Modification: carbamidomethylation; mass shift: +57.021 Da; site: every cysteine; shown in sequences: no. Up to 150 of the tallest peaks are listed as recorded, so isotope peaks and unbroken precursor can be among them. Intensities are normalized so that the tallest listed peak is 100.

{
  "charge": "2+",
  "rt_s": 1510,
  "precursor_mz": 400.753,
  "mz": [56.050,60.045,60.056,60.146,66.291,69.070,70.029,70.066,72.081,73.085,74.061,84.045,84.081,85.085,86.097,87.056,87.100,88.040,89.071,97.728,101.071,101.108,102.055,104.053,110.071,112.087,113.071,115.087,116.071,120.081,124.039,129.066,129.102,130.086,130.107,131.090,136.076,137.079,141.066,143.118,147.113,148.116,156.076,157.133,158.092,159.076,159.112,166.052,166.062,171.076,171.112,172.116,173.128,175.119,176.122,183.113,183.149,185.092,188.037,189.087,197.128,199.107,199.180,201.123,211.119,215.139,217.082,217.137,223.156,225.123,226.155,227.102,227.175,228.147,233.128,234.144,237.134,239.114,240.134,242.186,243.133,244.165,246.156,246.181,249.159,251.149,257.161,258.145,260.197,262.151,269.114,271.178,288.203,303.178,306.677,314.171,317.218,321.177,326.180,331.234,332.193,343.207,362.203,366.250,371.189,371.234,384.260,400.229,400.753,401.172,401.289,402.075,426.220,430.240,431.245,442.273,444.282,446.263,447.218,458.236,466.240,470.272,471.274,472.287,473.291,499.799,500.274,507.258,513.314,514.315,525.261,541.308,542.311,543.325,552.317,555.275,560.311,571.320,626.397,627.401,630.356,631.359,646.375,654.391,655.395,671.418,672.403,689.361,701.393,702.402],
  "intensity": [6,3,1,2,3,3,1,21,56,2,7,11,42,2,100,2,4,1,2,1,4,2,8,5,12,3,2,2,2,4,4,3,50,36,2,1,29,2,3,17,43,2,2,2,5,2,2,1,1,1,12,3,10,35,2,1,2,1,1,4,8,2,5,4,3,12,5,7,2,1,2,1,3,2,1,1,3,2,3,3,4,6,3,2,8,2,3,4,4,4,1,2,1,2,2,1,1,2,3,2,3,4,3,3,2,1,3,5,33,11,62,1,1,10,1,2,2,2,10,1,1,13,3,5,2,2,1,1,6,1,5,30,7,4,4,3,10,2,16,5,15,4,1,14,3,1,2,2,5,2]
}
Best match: LSRSPLK
Assignment confidence: about even
Precursor neutral mass: 799.491 Da
Labelled peaks:
60.045	imm S
70.066	imm P
84.081	imm K-17
85.085	imm K-17 13C
86.097	imm L/I
87.100	imm L/I 13C
101.108	imm K
112.087	imm R-17
129.102	y1-18
130.086	y1-17
130.107	y1-18 13C
131.090	y1-17 13C
147.113	y1
148.116	y1 13C
173.128	a2
183.113	b2-18
201.123	b2
242.186	y2-18
260.197	y2
262.151	b5-18^2
400.753	parent^2
444.282	y4
513.314	a5
514.315	a5 13C
541.308	b5
542.311	b5 13C
626.397	a6
627.401	a6 13C
654.391	b6
655.395	b6 13C

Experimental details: The biological material was derived from Mus musculus. The sample: material: whole brain; genotype: wild type (Grb2 fl/fl control). Proteins were cut into peptides with trypsin. These are HCD spectra acquired on Q Exactive Plus.